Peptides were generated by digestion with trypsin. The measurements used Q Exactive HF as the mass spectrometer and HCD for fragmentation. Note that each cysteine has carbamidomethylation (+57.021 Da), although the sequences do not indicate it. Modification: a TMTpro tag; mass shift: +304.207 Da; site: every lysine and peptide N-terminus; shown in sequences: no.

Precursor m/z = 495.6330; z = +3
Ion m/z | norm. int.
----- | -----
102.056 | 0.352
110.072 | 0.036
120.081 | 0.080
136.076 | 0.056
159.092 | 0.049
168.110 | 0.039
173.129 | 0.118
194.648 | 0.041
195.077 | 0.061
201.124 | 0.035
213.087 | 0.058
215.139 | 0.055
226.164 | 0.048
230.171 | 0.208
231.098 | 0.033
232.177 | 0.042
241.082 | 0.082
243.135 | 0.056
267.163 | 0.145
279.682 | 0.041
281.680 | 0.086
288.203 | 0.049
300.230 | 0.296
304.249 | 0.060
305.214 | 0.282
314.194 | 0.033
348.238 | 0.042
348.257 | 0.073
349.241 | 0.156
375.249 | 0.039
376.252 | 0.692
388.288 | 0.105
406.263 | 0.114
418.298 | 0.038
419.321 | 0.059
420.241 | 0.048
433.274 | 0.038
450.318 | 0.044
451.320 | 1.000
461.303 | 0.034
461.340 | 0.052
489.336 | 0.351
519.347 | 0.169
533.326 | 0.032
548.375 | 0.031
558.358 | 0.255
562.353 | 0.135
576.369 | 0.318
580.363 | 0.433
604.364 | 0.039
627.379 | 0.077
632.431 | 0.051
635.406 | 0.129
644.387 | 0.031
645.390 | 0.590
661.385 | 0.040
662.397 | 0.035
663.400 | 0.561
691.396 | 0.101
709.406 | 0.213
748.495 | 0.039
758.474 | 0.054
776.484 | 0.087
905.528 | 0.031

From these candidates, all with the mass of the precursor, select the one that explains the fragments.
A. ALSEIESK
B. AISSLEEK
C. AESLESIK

Answer: B
The number of matched b and y ions is 5 for A, 10 for B and 3 for C.

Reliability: 99%
What each peak is:
  451.320 y1
  376.252 b1
  645.390 b4-H2O
  663.400 b4
  580.363 y2
  102.056 E immonium
  489.336 b2
  576.369 b3
  305.214 whole tag
  558.358 b3-H2O
  709.406 y3
  562.353 y2-H2O
  635.406 a4
  173.129 int(IS-CO)
  691.396 y3-H2O
  776.484 b5
  281.680 y2-H2O++
  348.257 a1
  243.135 int(LE)
  215.139 int(LE-CO)
  758.474 b5-H2O
  461.340 a2
  226.164 y1++
  748.495 a5
  201.124 int(IS)
  548.375 a3
  905.528 b6